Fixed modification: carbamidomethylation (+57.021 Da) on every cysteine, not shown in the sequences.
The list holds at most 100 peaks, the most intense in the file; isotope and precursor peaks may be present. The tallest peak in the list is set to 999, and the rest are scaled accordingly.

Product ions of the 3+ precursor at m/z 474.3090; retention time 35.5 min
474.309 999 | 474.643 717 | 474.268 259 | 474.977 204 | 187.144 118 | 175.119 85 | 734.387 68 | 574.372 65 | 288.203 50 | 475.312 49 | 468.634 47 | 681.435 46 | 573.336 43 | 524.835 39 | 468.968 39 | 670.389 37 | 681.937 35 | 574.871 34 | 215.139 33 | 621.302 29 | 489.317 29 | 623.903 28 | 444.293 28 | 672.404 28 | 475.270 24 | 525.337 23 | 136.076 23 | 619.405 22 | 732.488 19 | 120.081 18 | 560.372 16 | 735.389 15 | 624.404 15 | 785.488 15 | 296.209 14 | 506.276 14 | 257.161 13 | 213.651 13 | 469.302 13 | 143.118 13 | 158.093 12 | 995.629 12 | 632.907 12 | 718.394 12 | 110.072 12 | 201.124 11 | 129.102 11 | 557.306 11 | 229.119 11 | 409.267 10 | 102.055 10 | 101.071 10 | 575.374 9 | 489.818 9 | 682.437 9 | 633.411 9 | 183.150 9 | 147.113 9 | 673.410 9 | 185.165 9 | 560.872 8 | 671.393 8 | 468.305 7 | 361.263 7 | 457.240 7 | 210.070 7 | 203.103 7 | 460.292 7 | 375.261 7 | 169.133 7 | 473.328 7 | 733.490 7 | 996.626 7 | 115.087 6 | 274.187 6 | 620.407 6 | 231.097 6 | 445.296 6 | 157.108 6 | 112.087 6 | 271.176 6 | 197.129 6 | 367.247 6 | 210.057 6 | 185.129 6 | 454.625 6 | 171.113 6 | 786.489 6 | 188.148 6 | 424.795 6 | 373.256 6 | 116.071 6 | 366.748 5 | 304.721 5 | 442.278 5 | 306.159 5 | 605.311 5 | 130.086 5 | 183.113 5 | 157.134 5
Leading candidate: RLRPILVEAVVR
ID confidence: 0.99
Lower-ranked matches: n/a
Calculated monoisotopic mass: 1419.9038 Da
Precursor mass error: +1.0 ppm
Intensity explained: 73%
Bond coverage: 9 of 11
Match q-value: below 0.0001
From protein: Phosphoribosylaminoimidazole-succinocarboxamide synthase (purC, Q0KE53)
Position in protein: 103-114
Taxon: Cupriavidus necator
Measured neutral mass: 1419.905 Da
Fragment assignments: 102.055 = immonium E, 112.087 = immonium R-NH3, 143.118 = int(AV-CO), 157.108 = y1-H2O, 158.093 = y1-NH3, 171.113 = int(AV), 175.119 = y1, 201.124 = int(VE-CO), 213.651 = b3^2, 229.119 = int(VE), 257.161 = y2-NH3, 274.187 = y2, 366.748 = b6-NH3^2, 367.247 = int(LRP), 373.256 = y3, 375.261 = b6^2, 409.267 = b3-NH3, 424.795 = b7^2, 444.293 = y4, 445.296 = y4 iso1, 468.305 = precursor-H2O^3, 468.634 = precursor-NH3^3, 468.968 = precursor-NH3^3 iso1, 469.302 = precursor-NH3^3 iso2, 474.309 = precursor^3, 474.643 = precursor^3 iso1, 474.977 = precursor^3 iso2, 475.312 = precursor^3 iso3, 489.317 = b8^2, 489.818 = b8^2 iso1, 524.835 = b9^2, 525.337 = b9^2 iso1, 573.336 = y5, 574.372 = b10^2, 574.871 = b10^2 iso1, 575.374 = b10^2 iso2, 619.405 = b5-NH3, 620.407 = b5-NH3 iso1, 623.903 = b11^2, 624.404 = b11^2 iso1, 632.907 = y11^2, 633.411 = y11^2 iso1, 672.404 = y6, 673.410 = y6 iso1, 732.488 = b6-NH3, 733.490 = b6-NH3 iso1, 785.488 = y7, 786.489 = y7 iso1, 995.629 = y9, 996.626 = y9 iso1

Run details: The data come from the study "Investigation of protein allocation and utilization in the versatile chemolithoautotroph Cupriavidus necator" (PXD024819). In terms of species, the sample is from Cupriavidus necator H16. Sample details: strain: H16 (DSM 428); genome: GCA_000009285.2; material: whole cells; setting: chemostat steady state; medium: minimal medium, ammonium limitation (fructose carbon source); dilution rate: 0.25 per hour. The peptides come from proteins digested with trypsin. Setup: Q Exactive HF, HCD.